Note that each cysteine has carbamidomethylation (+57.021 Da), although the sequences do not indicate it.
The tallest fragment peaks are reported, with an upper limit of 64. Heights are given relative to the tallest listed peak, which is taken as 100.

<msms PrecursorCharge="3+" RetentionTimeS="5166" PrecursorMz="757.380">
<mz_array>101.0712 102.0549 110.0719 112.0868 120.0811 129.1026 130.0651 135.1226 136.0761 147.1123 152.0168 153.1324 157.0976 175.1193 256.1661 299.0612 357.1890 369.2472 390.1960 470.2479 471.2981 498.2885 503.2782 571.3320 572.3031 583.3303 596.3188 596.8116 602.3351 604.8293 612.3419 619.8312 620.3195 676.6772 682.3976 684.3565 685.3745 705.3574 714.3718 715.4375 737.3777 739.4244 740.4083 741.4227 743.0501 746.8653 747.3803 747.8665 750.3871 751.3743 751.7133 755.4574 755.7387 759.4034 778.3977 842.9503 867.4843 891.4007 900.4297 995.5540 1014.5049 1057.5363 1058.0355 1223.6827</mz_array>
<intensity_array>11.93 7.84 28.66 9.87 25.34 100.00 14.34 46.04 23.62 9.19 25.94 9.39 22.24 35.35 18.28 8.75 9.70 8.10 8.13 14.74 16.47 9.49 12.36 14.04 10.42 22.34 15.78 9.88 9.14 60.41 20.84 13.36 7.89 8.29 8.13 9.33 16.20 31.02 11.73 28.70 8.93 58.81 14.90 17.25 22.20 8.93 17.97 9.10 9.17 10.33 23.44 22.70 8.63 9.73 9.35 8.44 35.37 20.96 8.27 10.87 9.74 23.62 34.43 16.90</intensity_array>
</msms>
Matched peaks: 175.1193 (y1 +R), 470.2479 (y4 +THG), 583.3303 (y5 +L), 682.3976 (y6 +V), 739.4244 (y7 +G), 867.4843 (y8 +Q), 498.2885 (y9++ +K), 1223.6827 (y11 +PM), 612.3419 (y11++), 714.3718 (y13++ +GF), 778.3977 (y14++ +Q), 1057.5363 (y20++), 705.3574 (y20+++), 157.0976 (b1 +[Carbamyl]-I), 900.4297 (b9), 129.1026 (a1), 751.3743 (precursor-H2O+++), 751.7133 (precursor-NH3+++), 101.0712 (imm Q), 110.0719 (imm H), 112.0868 (imm R-NH3), 120.0811 (imm F), 1058.0355 (y20++ isotope)
Match: [Carbamyl]-ISGGNDKQGFPMKQGVLTHGR
Conf.: probable
Next best: none
Modified residues: carbamylation on the N-terminus
Calculated monoisotopic mass: 2269.1386 Da
Cleavages seen: 12 of 20
Residues the ladder does not order: S2-K7, P11-M12, T18-G20

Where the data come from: Sample from Homo sapiens. Q-Exactive Plus LC-MS/MS proteomics of cell lysate; S1-S4 are fractions or sample sets, with 'Neg' and 'Pos' probably denoting set labels. Proteolytic enzyme: trypsin. Peptide fragmentation: HCD.